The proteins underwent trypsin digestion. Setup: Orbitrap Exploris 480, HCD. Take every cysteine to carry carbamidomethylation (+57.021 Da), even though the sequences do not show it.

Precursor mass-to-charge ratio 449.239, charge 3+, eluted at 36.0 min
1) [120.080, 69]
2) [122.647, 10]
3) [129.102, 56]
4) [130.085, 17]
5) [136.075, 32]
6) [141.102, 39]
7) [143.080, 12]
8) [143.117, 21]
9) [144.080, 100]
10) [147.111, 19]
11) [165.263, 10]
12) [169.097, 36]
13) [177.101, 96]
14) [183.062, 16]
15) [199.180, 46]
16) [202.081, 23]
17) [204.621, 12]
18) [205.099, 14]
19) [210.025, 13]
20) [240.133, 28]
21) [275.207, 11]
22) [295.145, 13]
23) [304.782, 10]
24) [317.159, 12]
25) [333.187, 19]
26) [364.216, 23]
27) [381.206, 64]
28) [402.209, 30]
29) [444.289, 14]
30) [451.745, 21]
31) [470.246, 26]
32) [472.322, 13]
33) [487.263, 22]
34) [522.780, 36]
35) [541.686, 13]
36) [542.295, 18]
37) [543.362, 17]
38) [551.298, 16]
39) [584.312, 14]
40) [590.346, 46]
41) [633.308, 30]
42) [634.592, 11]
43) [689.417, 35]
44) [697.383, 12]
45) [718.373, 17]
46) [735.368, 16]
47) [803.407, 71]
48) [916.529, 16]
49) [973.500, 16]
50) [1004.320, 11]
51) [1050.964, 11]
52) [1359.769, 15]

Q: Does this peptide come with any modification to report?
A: No, nothing to report.

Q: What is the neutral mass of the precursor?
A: With 1.00728 as the proton mass, (m/z − 1.00728) × 3 = 1344.695 Da.

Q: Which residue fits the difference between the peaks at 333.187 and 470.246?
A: The residue mass of histidine (H) is 137.059, which matches the gap of 137.059.

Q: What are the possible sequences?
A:
1. GFPAAVGLYHASR - 99%

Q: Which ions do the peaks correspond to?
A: 177.101 a2 | 803.407 y7 | 120.080 immonium F | 381.206 y11(3+) | 522.780 y10(2+) | 136.075 immonium Y | 633.308 y5 | 402.209 y7(2+) | 240.133 PAA internal | 470.246 y4 | 487.263 y9(2+) | 451.745 y8(2+) | 333.187 y3 | 205.099 b2 | 317.159 y5(2+)